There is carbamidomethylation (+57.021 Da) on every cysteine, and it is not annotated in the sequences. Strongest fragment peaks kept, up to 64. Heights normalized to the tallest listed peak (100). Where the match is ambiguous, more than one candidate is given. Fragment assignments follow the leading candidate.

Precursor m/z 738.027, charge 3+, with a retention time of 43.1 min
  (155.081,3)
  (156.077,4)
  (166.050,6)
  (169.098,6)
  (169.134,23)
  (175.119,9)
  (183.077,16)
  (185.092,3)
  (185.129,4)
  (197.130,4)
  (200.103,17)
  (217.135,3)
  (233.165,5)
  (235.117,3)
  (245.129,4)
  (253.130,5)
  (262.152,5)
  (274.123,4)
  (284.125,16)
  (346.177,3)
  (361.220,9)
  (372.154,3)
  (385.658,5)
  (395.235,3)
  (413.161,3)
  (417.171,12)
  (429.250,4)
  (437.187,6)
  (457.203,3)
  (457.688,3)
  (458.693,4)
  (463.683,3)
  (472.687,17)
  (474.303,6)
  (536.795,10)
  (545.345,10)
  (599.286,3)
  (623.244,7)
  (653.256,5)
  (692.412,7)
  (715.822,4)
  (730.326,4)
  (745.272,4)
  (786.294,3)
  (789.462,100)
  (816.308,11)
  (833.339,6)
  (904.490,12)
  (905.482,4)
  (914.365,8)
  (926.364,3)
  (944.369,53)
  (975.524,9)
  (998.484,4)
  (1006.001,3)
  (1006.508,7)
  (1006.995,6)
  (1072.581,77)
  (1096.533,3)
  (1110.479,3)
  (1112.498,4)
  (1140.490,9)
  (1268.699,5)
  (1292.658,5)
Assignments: none made
Putative IDs: not identified
Neutral mass: 2211.059 Da

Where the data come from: Sample origin: Homo sapiens. The sample: strain: HEK293T; material: cells; genotype: overexpression of GFP-USF2; treatment: GFP-Trap pull-down (bait GFP-USF2); extract: GFP-Trap eluate. Proteolytic enzyme: trypsin. Instrument: Orbitrap Exploris 240 (fragmentation by HCD).